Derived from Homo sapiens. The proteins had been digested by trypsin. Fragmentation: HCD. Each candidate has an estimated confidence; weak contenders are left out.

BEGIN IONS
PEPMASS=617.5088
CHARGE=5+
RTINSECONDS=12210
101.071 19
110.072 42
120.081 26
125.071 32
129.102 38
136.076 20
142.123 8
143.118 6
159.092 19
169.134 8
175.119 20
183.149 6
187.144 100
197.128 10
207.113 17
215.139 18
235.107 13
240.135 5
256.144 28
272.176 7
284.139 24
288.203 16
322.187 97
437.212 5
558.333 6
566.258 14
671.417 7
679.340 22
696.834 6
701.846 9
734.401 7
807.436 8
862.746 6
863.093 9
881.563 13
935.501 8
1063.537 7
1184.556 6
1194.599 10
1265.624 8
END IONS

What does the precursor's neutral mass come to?
3082.508 Da [(m/z − 1.00728) × 5].

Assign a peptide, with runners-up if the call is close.
TIPWLENRVPENTMHAMQQKLEDFR
Assignment confidence: confident, 99%

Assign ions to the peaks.
101.071 imm(Q) | 110.072 imm(H) | 120.081 imm(F) | 159.092 imm(W) | 175.119 y1 | 187.144 a2 | 197.128 b2-H2O | 215.139 b2 | 256.144 internal-PW-CO | 284.139 internal-PW | 322.187 y2 | 437.212 y3 | 566.258 y4 | 679.340 y5 | 701.846 y11++ | 807.436 y6 | 862.746 y21+++ | 935.501 y7 | 1063.537 y8 | 1194.599 y9 | 1265.624 y10